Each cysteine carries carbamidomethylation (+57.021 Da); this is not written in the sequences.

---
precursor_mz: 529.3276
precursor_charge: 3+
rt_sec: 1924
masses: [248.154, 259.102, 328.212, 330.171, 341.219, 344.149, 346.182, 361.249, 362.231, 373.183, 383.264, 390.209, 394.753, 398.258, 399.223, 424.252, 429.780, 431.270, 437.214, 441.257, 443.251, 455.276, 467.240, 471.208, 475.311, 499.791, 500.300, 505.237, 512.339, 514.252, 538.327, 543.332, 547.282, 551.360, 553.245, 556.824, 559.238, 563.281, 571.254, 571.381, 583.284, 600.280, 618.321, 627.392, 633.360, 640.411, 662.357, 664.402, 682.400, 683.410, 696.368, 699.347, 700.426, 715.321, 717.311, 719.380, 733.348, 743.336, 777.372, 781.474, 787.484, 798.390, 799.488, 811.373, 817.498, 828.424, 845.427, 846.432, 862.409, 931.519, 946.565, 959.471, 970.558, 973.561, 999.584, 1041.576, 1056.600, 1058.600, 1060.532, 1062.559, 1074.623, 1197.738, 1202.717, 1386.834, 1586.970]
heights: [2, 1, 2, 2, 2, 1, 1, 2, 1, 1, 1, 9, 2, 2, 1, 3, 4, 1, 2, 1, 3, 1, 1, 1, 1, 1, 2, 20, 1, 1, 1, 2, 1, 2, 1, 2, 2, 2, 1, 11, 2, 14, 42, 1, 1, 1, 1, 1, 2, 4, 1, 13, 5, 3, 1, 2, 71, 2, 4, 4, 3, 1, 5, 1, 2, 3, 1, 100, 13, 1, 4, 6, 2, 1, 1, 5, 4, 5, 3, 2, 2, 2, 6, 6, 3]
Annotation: 361.249 y3 +ITK, 571.381 y5 +PL, 700.426 y6 +E, 799.488 y7 +V, 946.565 y8 +F, 1074.623 y9 +Q, 1202.717 y10 +K, 1386.834 y12 +AL, 640.411 b6, 787.484 b7 +F, 556.824 b10^2 +VEP, 683.410 y6-NH3, 781.474 y7-H2O, 1056.600 y9-H2O, 499.791 b9-NH3^2
Best hit: AKALKQFVEPLITK [strong]
Precursor error: +0.4 ppm

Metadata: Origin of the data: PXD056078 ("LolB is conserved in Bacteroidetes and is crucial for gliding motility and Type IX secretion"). The sample derives from Flavobacterium johnsoniae. Proteolytic enzyme: trypsin. Instrument for these spectra: timsTOF Pro.